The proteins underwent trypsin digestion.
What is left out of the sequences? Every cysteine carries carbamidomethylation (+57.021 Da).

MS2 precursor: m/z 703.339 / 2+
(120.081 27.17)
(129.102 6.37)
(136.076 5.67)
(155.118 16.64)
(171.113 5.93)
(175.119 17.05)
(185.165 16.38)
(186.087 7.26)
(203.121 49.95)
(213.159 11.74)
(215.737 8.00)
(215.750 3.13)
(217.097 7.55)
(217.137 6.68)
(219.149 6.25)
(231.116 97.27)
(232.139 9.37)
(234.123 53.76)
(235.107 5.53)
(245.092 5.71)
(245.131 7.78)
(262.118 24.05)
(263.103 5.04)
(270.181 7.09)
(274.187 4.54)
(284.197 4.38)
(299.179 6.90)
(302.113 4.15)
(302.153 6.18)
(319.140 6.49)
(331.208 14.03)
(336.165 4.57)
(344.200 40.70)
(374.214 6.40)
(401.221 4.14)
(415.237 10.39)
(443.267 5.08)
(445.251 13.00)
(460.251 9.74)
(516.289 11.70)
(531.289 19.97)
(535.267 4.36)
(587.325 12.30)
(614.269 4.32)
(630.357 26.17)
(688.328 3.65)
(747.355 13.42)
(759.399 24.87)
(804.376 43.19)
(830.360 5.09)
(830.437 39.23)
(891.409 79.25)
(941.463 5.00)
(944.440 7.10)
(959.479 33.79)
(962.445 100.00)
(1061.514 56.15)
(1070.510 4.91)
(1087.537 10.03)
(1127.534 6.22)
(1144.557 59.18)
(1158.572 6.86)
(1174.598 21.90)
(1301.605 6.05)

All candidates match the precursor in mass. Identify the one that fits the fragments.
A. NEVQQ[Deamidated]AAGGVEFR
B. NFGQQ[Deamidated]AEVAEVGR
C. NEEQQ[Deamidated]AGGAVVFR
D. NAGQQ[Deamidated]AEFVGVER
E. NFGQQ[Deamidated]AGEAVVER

NFGQQ[Deamidated]AEVAEVGR, option B. Counting the matched b and y ions gives 1 for A, 13 for B, 1 for C, 3 for D and 8 for E.

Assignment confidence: high
Fragment assignments:
175.119  y1
232.139  y2
331.208  y3
460.251  y4
531.289  y5
630.357  y6
759.399  y7
830.437  y8
959.479  y9
1087.537  y10
1144.557  y11
262.118  b2
319.140  b3
941.463  y9-H2O
1070.510  y10-NH3
535.267  y10-H2O²⁺
1127.534  y11-NH3
245.092  b2-NH3
302.113  b3-NH3
234.123  a2
120.081  imm F